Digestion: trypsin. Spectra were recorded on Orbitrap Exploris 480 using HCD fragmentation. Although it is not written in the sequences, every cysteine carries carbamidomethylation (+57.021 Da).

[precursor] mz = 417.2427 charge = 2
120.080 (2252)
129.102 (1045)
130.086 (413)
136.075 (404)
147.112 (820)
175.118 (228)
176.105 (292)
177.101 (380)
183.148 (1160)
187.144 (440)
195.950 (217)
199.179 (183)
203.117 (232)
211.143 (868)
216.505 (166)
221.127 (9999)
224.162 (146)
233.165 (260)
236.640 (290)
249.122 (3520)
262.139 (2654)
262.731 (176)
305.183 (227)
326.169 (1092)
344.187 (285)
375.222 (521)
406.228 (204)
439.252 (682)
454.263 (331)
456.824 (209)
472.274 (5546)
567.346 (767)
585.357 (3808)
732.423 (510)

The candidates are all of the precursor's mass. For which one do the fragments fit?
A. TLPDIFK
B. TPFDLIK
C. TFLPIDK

Final answer: C, TFLPIDK.

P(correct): 95%
Peak labels: y1 +K at 147.112, y2 +D at 262.139, y3 +I at 375.222, y4 +P at 472.274, y4++ at 236.640, y5 +L at 585.357, y6 +F at 732.423, b2 +TF at 249.122, y1-H2O at 129.102, y1-NH3 at 130.086, y4-H2O at 454.263, y5-H2O at 567.346, a2 at 221.127, internal LP-CO at 183.148, internal LP at 211.143, internal PID at 326.169, internal LPID at 439.252, imm F at 120.080